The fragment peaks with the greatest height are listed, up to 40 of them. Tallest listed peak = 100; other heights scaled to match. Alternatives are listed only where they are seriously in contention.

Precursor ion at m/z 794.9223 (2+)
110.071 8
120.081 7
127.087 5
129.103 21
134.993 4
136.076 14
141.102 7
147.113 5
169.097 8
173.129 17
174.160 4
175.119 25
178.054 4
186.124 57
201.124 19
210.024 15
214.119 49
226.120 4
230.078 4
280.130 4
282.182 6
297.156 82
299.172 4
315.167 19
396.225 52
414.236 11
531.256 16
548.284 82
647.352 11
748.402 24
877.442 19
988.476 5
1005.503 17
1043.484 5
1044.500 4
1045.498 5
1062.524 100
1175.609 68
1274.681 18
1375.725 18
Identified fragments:
y1 +R	175.119
y4 +PFE	548.284
y5 +V	647.352
y6 +T	748.402
y7 +E	877.442
y8 +Q	1005.503
y9 +G	1062.524
y10 +I	1175.609
y11 +V	1274.681
y12 +T	1375.725
b2 +NV	214.119
b3 +T	315.167
b4 +V	414.236
y4-NH3	531.256
y8-NH3	988.476
y9-NH3	1045.498
b3-H2O	297.156
b4-H2O	396.225
a2	186.124
int(VT-CO)	173.129
int(VT)	201.124
int(IGQ)	299.172
Imm-F	120.081
Possible sequences:
  NVTVIGQETVPFER	secure
Modifications: none | Molecular formula: C70H113N19O23 | Explained intensity: 85% | Backbone bonds with an ion: 10 of 13 | Protein: Pyridine nucleotide-disulfide oxidoreductase domain-containing protein (BN1205_040660, B6KNZ3) | Location: 407-420 | Protein's organism: Toxoplasma gondii | Observed mass: 1587.830 Da | Order taken from the database: N1-V2, P11-E13

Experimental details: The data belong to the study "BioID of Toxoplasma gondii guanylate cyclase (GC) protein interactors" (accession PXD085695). The biological source of the sample is Toxoplasma gondii RH. Sample conditions: strain: RH; material: tachyzoites (purified from human foreskin fibroblasts); treatment: biotin 160 µM; time: 18 h; medium: D10 medium on human foreskin fibroblasts; extract: streptavidin pull-down of biotinylated proteins, on-bead trypsin digest. For digestion, trypsin was used. Data acquired on Q Exactive.